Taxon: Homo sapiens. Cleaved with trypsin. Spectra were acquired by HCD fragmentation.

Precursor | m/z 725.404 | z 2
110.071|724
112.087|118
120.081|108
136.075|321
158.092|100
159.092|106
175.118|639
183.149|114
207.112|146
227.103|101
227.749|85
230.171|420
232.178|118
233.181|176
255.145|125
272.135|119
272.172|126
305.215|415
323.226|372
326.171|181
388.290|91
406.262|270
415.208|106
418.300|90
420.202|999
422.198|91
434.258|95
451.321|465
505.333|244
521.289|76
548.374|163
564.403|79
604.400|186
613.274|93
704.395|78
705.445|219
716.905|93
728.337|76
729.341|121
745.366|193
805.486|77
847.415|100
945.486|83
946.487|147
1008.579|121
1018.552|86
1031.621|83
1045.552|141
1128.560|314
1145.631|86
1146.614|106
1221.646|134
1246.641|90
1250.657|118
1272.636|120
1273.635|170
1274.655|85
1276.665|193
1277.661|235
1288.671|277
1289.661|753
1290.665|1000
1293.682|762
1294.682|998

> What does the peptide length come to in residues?
Peptide length = 10 residues.

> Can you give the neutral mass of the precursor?
The m/z less the proton mass (1.00728), all multiplied by 2, is 1448.793 Da.

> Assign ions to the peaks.
* 175.118 = y1 +R
* 420.202 = y3 +MN
* 745.366 = y6 +PLD
* 945.486 = y8 +VT
* 406.262 = b1 +(+304.21)-T
* 505.333 = b2 +V
* 604.400 = b3 +V
* 705.445 = b4 +T
* 158.092 = y1-NH3
* 272.135 = y2-NH3
* 728.337 = y6-NH3
* 326.171 = PLD internal
* 112.087 = Imm-R-NH3
* 305.215 = cleaved tag

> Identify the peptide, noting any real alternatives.
(+304.21)-TVVTPLDMNR
Confidence: very strong, 99%
Could also be: none in contention

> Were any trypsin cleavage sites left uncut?
No.

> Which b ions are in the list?
b1, b2, b3 and b4.